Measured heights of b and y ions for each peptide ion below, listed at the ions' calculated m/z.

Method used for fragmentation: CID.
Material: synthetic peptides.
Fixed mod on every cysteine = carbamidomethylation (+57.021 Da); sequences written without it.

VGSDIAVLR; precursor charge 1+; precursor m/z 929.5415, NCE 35
359.156 <3> b4
387.271 <2> y3
458.309 <3> y4
472.240 <1> b5
543.277 <6> b6
571.393 <100> y5
642.346 <5> b7
686.420 <2> y6
755.430 <2> b8
773.452 <3> y7

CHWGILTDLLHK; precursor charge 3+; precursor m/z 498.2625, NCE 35
199.132 <4> y3(2+)
255.674 <4> y4(2+)
284.172 <3> y2
298.097 <7> b2
313.187 <7> y5(2+)
327.644 <2> b5(2+)
363.711 <18> y6(2+)
384.187 <7> b6(2+)
397.256 <5> y3
420.253 <18> y7(2+)
434.710 <5> b7(2+)
476.795 <4> y8(2+)
484.176 <4> b3
492.224 <100> b8(2+)
505.306 <2> y9(2+)
510.340 <5> y4
541.198 <4> b4
548.766 <2> b9(2+)
598.345 <21> y10(2+)
625.367 <15> y5
654.282 <25> b5
666.875 <3> y11(2+)
673.837 <11> b11(2+)
726.414 <28> y6
767.366 <10> b6
839.499 <5> y7
983.440 <3> b8

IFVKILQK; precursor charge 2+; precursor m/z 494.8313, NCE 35
147.113 <3> y1
251.173 <2> y4(2+)
261.160 <40> b2
275.171 <4> y2
315.221 <3> y5(2+)
360.228 <7> b3
364.755 <23> y6(2+)
388.255 <11> y3
421.779 <1> b7(2+)
438.289 <77> y7(2+)
501.340 <16> y4
601.407 <9> b5
629.434 <43> y5
714.491 <10> b6
728.503 <100> y6
842.550 <13> b7
875.571 <11> y7

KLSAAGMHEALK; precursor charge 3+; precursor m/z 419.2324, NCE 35
130.602 <4> y2(2+)
147.113 <7> y1
242.186 <2> b2
299.171 <12> y5(2+)
331.234 <4> y3
364.692 <4> y6(2+)
393.202 <5> y7(2+)
398.710 <9> b8(2+)
400.255 <5> b4
428.721 <9> y8(2+)
460.277 <9> y4
463.232 <5> b9(2+)
464.239 <9> y9(2+)
498.750 <23> b10(2+)
507.755 <75> y10(2+)
528.314 <5> b6
555.292 <25> b11(2+)
564.298 <100> y11(2+)
597.336 <11> y5
659.354 <4> b7
785.397 <5> y7
856.435 <4> y8

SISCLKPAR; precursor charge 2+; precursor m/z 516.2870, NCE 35
175.119 <6> y1
201.123 <6> b2
246.156 <2> y2
288.155 <3> b3
343.209 <36> y3
372.713 <16> y6(2+)
393.713 <1> b7(2+)
416.229 <100> y7(2+)
429.231 <2> b8(2+)
448.186 <3> b4
471.304 <30> y4
472.771 <10> y8(2+)
561.270 <5> b5
584.388 <19> y5
689.365 <2> b6
744.419 <10> y6
786.418 <1> b7
831.451 <31> y7
857.455 <3> b8

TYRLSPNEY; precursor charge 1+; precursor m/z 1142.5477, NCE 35
421.219 <16> b3
425.167 <1> y3
522.219 <33> y4
534.303 <7> b4
609.251 <9> y5
621.336 <16> b5
722.336 <3> y6
832.431 <18> b7
878.437 <12> y7
961.474 <100> b8
1041.500 <11> y8

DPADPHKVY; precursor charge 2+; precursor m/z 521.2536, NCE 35
182.081 <2> y1
213.087 <2> b2
281.150 <5> y2
284.124 <7> b3
322.182 <3> y5(2+)
379.695 <1> y6(2+)
381.182 <4> b7(2+)
399.151 <15> b4
409.245 <4> y3
415.214 <4> y7(2+)
430.717 <19> b8(2+)
463.740 <100> y8(2+)
546.303 <1> y4
633.263 <2> b6
643.356 <20> y5
758.383 <4> y6
761.358 <7> b7
829.420 <2> y7
860.426 <2> b8

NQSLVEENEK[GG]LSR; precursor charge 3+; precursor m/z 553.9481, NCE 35
175.119 <2> y1
243.109 <17> b2
262.151 <8> y2
309.190 <2> y4(2+)
330.141 <2> b3
373.711 <2> y5(2+)
375.235 <12> y3
430.733 <7> y6(2+)
443.225 <2> b4
495.254 <8> y7(2+)
542.293 <100> b5
559.775 <4> y8(2+)
609.310 <24> y9(2+)
617.373 <7> y4
643.305 <2> b10(2+)
665.852 <37> y10(2+)
671.336 <2> b6
699.847 <7> b11(2+)
709.368 <99> y11(2+)
743.363 <1> b12(2+)
746.416 <2> y5
773.397 <1> y12(2+)
800.378 <1> b7
860.458 <2> y6
989.501 <2> y7
1043.464 <1> b9
1118.544 <2> y8

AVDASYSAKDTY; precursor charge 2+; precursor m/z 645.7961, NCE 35
182.081 <5> y1
283.129 <14> y2
286.140 <15> b3
357.177 <12> b4
398.156 <11> y3
424.195 <1> y7(2+)
444.209 <17> b5
447.222 <6> b9(2+)
467.711 <3> y8(2+)
503.230 <5> y9(2+)
504.735 <5> b10(2+)
526.251 <28> y4
555.259 <100> b11(2+)
560.743 <13> y10(2+)
597.288 <26> y5
607.272 <16> b6
610.278 <6> y11(2+)
684.320 <47> y6
694.304 <11> b7
765.341 <12> b8
847.383 <45> y7
893.436 <18> b9
934.415 <34> y8
1005.452 <11> y9
1008.463 <20> b10
1109.511 <93> b11
1120.479 <30> y10

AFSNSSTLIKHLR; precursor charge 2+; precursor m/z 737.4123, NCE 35
219.113 <3> b2
288.203 <18> y2
306.145 <4> b3
390.266 <4> y6(2+)
420.188 <3> b4
425.262 <84> y3
440.790 <3> y7(2+)
484.306 <6> y8(2+)
507.220 <6> b5
525.285 <4> b10(2+)
527.822 <10> y9(2+)
553.357 <100> y4
584.844 <20> y10(2+)
593.814 <2> b11(2+)
594.252 <2> b6
628.359 <89> y11(2+)
650.356 <5> b12(2+)
666.441 <57> y5
695.299 <4> b7
701.894 <30> y12(2+)
779.525 <34> y6
808.384 <7> b8
880.573 <34> y7
921.468 <15> b9
967.605 <46> y8
1049.563 <2> b10
1054.637 <23> y9
1168.680 <30> y10
1186.621 <2> b11
1255.712 <15> y11
1299.706 <20> b12